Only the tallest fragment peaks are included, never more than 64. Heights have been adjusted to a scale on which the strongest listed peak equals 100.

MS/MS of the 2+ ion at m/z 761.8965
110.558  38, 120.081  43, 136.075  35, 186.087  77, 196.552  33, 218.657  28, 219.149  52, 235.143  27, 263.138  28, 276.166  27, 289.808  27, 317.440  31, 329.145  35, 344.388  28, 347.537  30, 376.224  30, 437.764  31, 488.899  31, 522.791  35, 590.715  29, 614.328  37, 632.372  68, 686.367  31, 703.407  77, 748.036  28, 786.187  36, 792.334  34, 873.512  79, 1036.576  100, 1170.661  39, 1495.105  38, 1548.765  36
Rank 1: ANATEYGLASGVITR, 90%
Elemental formula: C65H107N19O23
Calculated monoisotopic mass: 1521.7787 Da
Explained intensity: 36%
Bonds covered: 6 of 14
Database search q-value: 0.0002
Organism: Sparus aurata
What each peak is: 276.17 y2 +TR; 632.37 y6; 703.41 y7 +A; 873.51 y9 +GL; 1036.58 y10 +Y; 186.09 b2 +AN; 136.08 immonium Y

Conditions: The sample material stems from Sparus aurata. The digesting enzyme was trypsin. For these measurements the instrument was Q Exactive.